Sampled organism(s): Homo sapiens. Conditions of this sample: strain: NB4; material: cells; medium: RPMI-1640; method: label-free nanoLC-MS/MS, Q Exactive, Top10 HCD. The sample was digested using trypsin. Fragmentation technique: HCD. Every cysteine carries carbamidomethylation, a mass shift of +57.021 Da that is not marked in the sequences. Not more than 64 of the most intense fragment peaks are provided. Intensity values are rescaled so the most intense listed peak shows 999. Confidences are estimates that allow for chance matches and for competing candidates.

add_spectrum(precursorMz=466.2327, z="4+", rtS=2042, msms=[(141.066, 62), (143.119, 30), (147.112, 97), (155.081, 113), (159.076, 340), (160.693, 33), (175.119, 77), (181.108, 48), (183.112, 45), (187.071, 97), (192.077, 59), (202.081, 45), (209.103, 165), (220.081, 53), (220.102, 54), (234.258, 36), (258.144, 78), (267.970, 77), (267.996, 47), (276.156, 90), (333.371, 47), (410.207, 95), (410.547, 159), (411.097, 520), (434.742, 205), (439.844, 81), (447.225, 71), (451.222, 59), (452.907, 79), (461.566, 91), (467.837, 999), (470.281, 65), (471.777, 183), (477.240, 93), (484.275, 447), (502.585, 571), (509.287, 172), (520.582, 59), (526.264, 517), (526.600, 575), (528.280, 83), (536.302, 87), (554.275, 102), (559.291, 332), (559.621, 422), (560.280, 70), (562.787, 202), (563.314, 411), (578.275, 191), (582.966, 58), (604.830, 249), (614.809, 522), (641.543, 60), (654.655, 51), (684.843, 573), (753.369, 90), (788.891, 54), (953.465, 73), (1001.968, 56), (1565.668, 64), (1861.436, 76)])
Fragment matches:
y1 +R	175.119
y8^2	471.777
y9^2 +E	536.302
y10^2 +H	604.830
y11^2 +C	684.843
y12^2 +H	753.369
y12^3	502.585
y13^2 +A	788.891
y13^3	526.264
y14^3 +V	559.291
y15^3 +A	582.966
b2 +DA	187.071
a2	159.076
a3	258.144
y13^3 M+1	526.600
y14^3 M+1	559.621
Peptide: DAVAHCHEAERNIALR, 99%
PTMs: only the fixed ones | Molecular formula: C76H124N28O25S | Calculated mass: 1860.9013 Da | Precursor error: +0.2 ppm | Share of listed intensity explained: 41% | Bond coverage: 9 of 15 | Precursor neutral mass: 1860.902 Da | Residues whose order the peaks leave open: A9-L15